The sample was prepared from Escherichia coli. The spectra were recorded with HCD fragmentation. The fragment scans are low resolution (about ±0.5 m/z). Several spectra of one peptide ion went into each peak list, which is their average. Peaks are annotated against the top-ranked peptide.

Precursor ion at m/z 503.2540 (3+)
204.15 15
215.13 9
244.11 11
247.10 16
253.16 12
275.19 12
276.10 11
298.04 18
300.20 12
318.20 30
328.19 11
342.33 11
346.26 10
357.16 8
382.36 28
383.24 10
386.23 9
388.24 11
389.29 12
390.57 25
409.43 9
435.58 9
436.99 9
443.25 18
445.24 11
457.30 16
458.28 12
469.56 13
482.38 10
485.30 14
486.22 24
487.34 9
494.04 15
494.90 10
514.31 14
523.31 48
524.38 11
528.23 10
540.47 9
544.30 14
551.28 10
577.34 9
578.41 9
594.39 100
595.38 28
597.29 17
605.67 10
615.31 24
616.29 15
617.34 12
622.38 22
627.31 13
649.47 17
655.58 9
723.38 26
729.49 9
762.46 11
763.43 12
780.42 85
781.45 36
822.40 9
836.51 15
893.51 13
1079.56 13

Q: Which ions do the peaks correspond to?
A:
253.16	y2 +PH
523.31	y4 +NR
594.39	y5 +A
780.42	y6 +W
893.51	y7 +L
1079.56	y9 +DA
540.47	y9^2+
655.58	y11^2+ +VM
544.30	b5
615.31	b6 +A
577.34	y5-17
763.43	y6-17
524.38	y4 isotope
595.38	y5 isotope
781.45	y6 isotope

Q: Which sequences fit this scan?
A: TPVMDALWANRPH
Confidence: 0.99

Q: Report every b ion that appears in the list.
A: b5 and b6.